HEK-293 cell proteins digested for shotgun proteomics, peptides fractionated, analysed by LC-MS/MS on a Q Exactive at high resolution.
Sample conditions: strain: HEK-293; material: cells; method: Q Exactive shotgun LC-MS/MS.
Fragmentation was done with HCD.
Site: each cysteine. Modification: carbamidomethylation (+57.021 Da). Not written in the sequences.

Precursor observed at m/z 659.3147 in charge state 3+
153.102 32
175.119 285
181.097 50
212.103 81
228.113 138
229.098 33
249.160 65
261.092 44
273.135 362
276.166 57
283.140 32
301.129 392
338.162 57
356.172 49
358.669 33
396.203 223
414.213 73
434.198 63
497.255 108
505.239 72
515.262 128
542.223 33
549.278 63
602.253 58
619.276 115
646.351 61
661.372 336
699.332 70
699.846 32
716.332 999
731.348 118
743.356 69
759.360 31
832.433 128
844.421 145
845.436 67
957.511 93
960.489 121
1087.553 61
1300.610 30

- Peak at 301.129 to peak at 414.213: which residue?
  Difference 113.084, in line with leucine or isoleucine (L/I) (residue mass 113.084).

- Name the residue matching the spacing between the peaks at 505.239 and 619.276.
  Observed difference: 114.037. Matching residue: asparagine (N). Residue mass: 114.043.

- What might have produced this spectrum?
  HYITPMM(ox)ELKPNAGSDR
Est. probability: 85%
Lower-ranked matches: HYITPM(ox)MELKPNAGSDR 15%
Localization is not certain.

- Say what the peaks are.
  {"y1": 175.12, "int. PN": 212.10, "int. PM": 229.10, "a2": 273.14, "int. PNA": 283.14, "b2": 301.13, "y7++": 358.67, "b3-H2O": 396.20, "b3": 414.21, "y4": 434.20, "b4-H2O": 497.26, "y5": 505.24, "b4": 515.26, "int. PNAGSD": 542.22, "y6-NH3": 602.25, "y6": 619.28, "y7": 716.33, "y13++": 731.35, "b6": 743.36, "y8": 844.42, "y9": 957.51}

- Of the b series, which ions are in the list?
  b2, b3, b4 and b6.

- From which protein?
  Ran-specific GTPase-activating protein (RANBP1, P43487), residues 102 to 118.

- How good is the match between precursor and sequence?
  The calculated m/z comes out at 659.3170, for an error of -3.5 ppm.